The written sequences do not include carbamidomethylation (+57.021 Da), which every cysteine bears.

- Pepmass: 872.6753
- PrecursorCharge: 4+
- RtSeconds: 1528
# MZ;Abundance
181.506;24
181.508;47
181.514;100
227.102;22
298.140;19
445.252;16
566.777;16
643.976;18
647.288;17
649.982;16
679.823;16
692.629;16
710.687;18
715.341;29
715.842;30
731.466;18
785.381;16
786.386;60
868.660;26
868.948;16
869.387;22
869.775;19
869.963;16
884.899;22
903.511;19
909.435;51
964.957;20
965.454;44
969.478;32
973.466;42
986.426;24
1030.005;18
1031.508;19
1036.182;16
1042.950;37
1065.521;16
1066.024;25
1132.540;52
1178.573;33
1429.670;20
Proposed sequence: LGAAYHGLGEYPEAIQAYEDGLKHDANSEQLK
Confidence: 60%
Competing matches: nothing close
Measured neutral mass: 3486.672 Da
Ion assignments: internal PEA at 298.140, b11 2+ at 566.777, b13 2+ at 679.823, y19 3+ at 710.687, b14 2+ at 715.341, b14 2+ isotope at 715.842, y16 2+ at 909.435, y17-NH3 2+ at 964.957, y17-NH3 2+ isotope at 965.454, b10 at 969.478, y17 2+ at 973.466, y18 2+ at 1030.005, y19 2+ at 1065.521, y19 2+ isotope at 1066.024, b11 at 1132.540, y21 2+ at 1178.573, b14 at 1429.670

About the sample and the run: The biological material was derived from Chlamydomonas reinhardtii. Conditions of this sample: strain: CC-4422 (dhc1b-3, mt+); genotype: dhc1b-3 temperature-sensitive dynein-2 heavy chain mutant; material: cilia; treatment: 34 °C for 10 hours, in situ DSSO cross-linking; medium: Tris-acetate-phosphate (TAP); extract: DSSO cross-linked peptides, size exclusion chromatography fraction; fraction: SEC A4. The protein sample was treated with trypsin for digestion. The instrument in this experiment was Orbitrap Eclipse.